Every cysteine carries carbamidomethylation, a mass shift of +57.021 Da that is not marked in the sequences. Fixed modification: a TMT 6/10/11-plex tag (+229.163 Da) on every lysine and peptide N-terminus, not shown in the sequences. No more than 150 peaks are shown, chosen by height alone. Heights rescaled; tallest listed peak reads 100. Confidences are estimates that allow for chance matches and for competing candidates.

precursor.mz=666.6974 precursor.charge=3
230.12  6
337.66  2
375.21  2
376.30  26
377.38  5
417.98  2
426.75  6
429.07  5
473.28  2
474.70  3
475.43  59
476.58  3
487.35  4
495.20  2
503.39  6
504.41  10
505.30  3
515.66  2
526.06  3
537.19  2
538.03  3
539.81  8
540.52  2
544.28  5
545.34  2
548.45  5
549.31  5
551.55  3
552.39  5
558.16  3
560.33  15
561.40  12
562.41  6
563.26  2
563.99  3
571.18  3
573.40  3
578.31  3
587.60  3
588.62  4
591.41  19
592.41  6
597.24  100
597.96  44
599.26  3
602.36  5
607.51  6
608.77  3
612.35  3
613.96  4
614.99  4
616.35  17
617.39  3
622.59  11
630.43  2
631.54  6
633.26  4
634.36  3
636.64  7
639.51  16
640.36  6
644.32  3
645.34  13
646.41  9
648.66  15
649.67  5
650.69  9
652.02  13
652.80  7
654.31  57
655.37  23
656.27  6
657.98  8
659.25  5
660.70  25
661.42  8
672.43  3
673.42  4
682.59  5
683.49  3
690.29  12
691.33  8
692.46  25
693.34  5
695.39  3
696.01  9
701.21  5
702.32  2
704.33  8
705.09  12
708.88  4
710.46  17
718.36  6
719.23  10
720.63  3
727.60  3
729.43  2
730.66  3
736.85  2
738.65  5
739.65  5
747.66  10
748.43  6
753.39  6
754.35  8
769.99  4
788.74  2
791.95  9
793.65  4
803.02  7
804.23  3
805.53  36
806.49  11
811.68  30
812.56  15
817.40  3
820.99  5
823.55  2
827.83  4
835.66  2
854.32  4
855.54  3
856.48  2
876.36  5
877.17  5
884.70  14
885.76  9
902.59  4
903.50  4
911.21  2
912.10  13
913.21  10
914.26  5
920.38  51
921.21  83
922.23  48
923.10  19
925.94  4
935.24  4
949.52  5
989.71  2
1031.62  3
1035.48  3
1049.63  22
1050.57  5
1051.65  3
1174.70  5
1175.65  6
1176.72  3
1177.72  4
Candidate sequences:
#1 KSCDEDLTSQK: confident
PTMs: only the fixed ones; Monoisotopic mass: 1997.0708 Da; Mass error: -0.2 ppm; Explained intensity: 29%; Observed mass: 1997.070 Da; Residues the ladder does not order: K1-D4
Annotation: y1 at 376.30, y1 iso1 at 377.38, b4^2 at 475.43, y2 at 504.41, y2 iso1 at 505.30, y3 at 591.41, y3 iso1 at 592.41, b6^2 at 597.24, p-H2O^3 at 660.70, y4 at 692.46, y4 iso1 at 693.34, b8^2 at 704.33, y5 at 805.53, y6 at 920.38, b4 at 949.52, y7 at 1049.63, y7 iso1 at 1050.57

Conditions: Organism of origin: Homo sapiens. Protein cleavage by trypsin. Fragmentation: CID; instrument: Orbitrap Fusion. Fragment tolerance: 0.5 m/z.